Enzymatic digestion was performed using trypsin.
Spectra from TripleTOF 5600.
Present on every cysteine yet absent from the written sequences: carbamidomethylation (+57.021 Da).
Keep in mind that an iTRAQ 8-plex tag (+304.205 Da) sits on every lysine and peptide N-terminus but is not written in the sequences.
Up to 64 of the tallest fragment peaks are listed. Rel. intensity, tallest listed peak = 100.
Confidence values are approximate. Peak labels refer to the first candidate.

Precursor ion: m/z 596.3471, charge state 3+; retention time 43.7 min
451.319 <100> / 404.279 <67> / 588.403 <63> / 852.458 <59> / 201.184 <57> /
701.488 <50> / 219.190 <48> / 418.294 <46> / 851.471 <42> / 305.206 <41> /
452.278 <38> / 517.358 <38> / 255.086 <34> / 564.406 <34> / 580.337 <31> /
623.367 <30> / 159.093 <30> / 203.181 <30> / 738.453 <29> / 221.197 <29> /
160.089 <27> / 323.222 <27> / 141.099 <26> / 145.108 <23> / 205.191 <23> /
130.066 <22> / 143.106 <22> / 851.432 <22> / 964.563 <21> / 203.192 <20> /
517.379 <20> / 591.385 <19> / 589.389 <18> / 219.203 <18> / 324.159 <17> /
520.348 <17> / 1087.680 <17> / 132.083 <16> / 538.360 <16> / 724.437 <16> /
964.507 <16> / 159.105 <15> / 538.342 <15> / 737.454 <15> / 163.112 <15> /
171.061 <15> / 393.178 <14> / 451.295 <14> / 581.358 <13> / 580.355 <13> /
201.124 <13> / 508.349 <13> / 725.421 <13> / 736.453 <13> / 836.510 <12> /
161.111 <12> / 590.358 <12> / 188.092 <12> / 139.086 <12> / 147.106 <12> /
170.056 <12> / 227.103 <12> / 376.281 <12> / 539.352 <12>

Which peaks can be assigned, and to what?
y1 at 451.319, y2 at 538.342, y3 at 724.437, b1 at 452.278, b2 at 580.337, b5 at 851.471, y2-18 at 520.348, imm(W) at 159.093

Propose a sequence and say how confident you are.
FQVGDLVWSK
Probability: 99%